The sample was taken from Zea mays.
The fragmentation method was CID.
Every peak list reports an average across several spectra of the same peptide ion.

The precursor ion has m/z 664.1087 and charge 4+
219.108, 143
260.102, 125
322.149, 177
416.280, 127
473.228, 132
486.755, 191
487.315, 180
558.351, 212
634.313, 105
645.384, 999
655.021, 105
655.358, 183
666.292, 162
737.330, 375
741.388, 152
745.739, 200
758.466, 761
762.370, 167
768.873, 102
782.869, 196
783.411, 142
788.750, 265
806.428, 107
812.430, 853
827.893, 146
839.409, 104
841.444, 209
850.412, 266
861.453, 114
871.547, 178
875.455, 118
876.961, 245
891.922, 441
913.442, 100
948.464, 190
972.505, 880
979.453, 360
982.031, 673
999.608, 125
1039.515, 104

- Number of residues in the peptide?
  Number of residues: 26.

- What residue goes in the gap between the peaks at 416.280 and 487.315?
  The match is alanine (A): gap 71.035, residue mass 71.037.

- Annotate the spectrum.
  {"y4": 416.280, "y5 +A": 487.315, "y6 +A": 558.351, "y7 +S": 645.384, "y8 +L": 758.466, "y9 +I": 871.547, "y10 +Q": 999.608, "y14²⁺": 741.388, "y16²⁺ +SI": 841.444, "y17²⁺ +A": 876.961, "y19²⁺ +PI": 982.031, "y19³⁺": 655.021, "y22³⁺ +SGK": 745.739, "y23³⁺ +E": 788.750, "y24³⁺ +A": 812.430, "y25³⁺ +F": 861.453, "b2 +AF": 219.108, "b10": 972.505, "b10²⁺": 486.755, "b16²⁺": 827.893, "b17²⁺ +Q": 891.922, "b18²⁺ +I": 948.464, "b20-H2O²⁺": 1039.515, "y19³⁺ iso1": 655.358}

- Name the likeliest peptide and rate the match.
    AFAESGKPIASIC[+57.0215]HGQQILSAAGVLK [almost certain, 99%]

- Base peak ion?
  Assignment for m/z 645.384: y7, i.e. the last 7 residues (SAAGVLK), charge 1+.

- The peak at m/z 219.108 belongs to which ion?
  At m/z 219.108 the ion is b2, which denotes the first 2 residues (AF), charge 1+.